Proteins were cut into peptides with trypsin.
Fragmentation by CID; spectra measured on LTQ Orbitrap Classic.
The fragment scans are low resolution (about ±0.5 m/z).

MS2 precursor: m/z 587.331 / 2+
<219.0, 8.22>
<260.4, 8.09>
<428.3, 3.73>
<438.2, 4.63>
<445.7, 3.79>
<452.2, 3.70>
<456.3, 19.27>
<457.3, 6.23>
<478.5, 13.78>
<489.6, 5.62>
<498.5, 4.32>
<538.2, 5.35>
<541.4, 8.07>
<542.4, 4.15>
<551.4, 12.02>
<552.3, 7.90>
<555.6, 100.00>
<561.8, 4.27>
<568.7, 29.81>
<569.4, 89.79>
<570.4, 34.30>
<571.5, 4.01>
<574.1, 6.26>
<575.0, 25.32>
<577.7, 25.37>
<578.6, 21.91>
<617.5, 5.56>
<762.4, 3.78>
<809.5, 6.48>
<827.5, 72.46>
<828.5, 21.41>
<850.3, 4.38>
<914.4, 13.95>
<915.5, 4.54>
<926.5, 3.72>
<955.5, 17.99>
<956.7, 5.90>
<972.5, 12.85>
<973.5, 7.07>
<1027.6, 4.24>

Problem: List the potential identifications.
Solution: AM(+15.99)KPVLEELK
How sure: confident
Also possible: none

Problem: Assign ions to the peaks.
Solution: b2 219.0, y2 260.4, y8++ 478.5, y7-H2O 809.5, y7 827.5, y7 13C 828.5, b8 914.4, b8 13C 915.5, y8 955.5, y8 13C 956.7, b9 1027.6